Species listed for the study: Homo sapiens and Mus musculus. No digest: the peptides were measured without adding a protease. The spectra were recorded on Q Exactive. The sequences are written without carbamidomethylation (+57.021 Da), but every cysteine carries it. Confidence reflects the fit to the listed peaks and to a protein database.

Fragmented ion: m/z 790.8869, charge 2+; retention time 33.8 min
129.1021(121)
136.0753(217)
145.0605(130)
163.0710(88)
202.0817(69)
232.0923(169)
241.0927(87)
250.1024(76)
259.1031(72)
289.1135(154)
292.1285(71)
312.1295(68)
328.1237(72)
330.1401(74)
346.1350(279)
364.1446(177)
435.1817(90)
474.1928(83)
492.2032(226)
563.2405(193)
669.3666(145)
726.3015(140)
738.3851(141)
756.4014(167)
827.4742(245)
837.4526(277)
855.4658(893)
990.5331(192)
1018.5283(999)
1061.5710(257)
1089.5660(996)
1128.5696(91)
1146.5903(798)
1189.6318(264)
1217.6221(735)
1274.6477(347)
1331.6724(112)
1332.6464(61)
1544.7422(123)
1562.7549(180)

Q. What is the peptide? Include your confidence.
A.
1. RPVSSAASVYAGAGGSGS, very strong

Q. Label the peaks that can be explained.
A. {"immonium Y": 136.0753, "y(2)-H2O": 145.0605, "y(2)": 163.0710, "int GGS": 202.0817, "y(3)-H2O": 232.0923, "y(3)": 250.1024, "int GGSG": 259.1031, "y(4)-H2O": 289.1135, "int YAG": 292.1285, "y(5)-H2O": 346.1350, "y(5)": 364.1446, "y(6)": 435.1817, "y(7)-H2O": 474.1928, "y(7)": 492.2032, "y(8)": 563.2405, "b(7)": 669.3666, "y(9)": 726.3015, "b(8)-H2O": 738.3851, "b(8)": 756.4014, "a(9)": 827.4742, "b(9)-H2O": 837.4526, "b(9)": 855.4658, "a(10)": 990.5331, "b(10)": 1018.5283, "a(11)": 1061.5710, "b(11)": 1089.5660, "b(12)-H2O": 1128.5696, "b(12)": 1146.5903, "a(13)": 1189.6318, "b(13)": 1217.6221, "b(14)": 1274.6477, "b(15)": 1331.6724}

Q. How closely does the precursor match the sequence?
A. The deviation from the calculated m/z of 790.8868 is +0.1 ppm.

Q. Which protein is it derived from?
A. Keratin, type I cytoskeletal 18 (KRT18, P05783, Homo sapiens), residues 27 to 44.